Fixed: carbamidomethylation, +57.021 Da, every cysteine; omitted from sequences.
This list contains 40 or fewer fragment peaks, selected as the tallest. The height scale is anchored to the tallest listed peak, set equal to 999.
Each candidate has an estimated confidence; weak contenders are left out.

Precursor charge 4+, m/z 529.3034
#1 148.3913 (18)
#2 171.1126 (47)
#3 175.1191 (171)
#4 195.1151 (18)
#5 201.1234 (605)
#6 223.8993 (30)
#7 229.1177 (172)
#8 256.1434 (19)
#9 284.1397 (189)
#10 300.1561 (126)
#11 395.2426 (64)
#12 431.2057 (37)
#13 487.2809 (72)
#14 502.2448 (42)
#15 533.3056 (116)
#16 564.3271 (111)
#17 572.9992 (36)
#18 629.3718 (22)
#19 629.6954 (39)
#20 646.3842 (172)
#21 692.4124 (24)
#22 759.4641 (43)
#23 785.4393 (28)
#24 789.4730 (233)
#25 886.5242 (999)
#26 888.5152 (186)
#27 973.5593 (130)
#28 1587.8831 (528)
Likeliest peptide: VEGIKPWFALSPPKGGFKR (prob. 0.90)
Molecular formula: C102H156N26O23 | Theoretical neutral mass: 2113.1837 Da | Matched intensity: 85% | Cleavages seen: 8 of 18 | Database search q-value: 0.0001 | From protein: Large ribosomal subunit protein uL30 (rpl30p, A0A060HK13) | Residues: 113-131 | Organism: Nitrososphaera viennensis | Neutral mass: 2113.184 Da | Order not shown by the fragments: V1-E2, G3-K5, P6-L10, G15-K18
Peak annotations:
y8+: 886.5242
a2+: 201.1234
y14+: 1587.8831
y7+: 789.4730
PW internal: 284.1397
b2+: 229.1177
y1+: 175.1191
y9+: 973.5593
EGI internal: 300.1561
y5+: 564.3271
y9++: 487.2809
y7++: 395.2426
GI internal: 171.1126
PWFA internal: 502.2448
PWF internal: 431.2057
y14-H2O++: 785.4393
y6+: 692.4124
y17+++: 629.3718
PW-CO internal: 256.1434
PP internal: 195.1151

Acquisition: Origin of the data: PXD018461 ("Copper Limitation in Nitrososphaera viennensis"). The biological source of the sample is Nitrososphaera viennensis EN76. Biomass filtered, bead-beating lysis, TRIzol protein extraction, methanol/acetone wash, in-solution Lys-C/trypsin digestion, desalting; 0.5 µg peptides on EASY-Spray C18, label-free DDA HCD on Q Exactive Plus. Protease: trypsin. These spectra were measured on Q Exactive Plus. The peak lists were processed by MaxQuant, which moves fragments of known charge to their 1+ m/z.